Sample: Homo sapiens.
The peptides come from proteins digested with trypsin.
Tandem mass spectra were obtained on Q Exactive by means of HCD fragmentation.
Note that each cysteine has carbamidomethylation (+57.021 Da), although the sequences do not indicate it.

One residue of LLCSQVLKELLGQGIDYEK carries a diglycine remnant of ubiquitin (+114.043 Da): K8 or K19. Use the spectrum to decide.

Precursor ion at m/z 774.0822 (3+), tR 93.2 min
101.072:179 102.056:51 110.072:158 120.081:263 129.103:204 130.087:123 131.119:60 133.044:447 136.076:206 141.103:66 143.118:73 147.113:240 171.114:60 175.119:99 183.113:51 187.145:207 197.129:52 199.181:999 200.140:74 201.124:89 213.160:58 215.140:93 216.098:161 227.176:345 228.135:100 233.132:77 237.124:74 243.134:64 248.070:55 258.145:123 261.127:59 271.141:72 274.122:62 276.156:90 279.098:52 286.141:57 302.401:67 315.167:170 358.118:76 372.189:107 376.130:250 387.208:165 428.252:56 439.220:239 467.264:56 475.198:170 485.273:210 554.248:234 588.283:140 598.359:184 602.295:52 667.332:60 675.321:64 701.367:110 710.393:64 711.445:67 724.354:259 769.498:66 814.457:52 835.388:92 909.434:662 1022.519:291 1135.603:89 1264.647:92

The peptide is LLCSQVLK(gg)ELLGQGIDYEK, with the modification on K8. The modification must be on K8, not on K19, to fit y6 at 724.354, y8 at 909.434 and y9 at 1022.519.

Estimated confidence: firm, 99%
Peak labels:
101.072  imm(Q)
102.056  imm(E)
129.103  y1-H2O
130.087  y1-NH3
133.044  imm(C(cam))
136.076  imm(Y)
143.118  int(LG-CO)
147.113  y1
171.114  int(LG)
199.181  a2
200.140  int(QV-CO)
213.160  int(VL)
215.140  int(EL-CO)
216.098  int(SQ)
227.176  b2
228.135  int(QV)
243.134  int(EL)
248.070  int(CS)
258.145  y2-H2O
274.122  int(LC)
276.156  y2
279.098  int(DY)
286.141  int(GID)
315.167  int(SQV)
358.118  int(CSQ-H2O)
372.189  int(K(gg)E)
376.130  int(CSQ)
387.208  b3
428.252  int(SQVL)
439.220  y3
467.264  int(LK(gg)E-H2O)
475.198  int(CSQV)
485.273  int(LK(gg)E)
554.248  y4
598.359  int(LK(gg)EL)
602.295  b5
667.332  y5
701.367  b6
724.354  y6
814.457  b7
835.388  y7-NH3
909.434  y8
1022.519  y9
1135.603  y10
1264.647  y11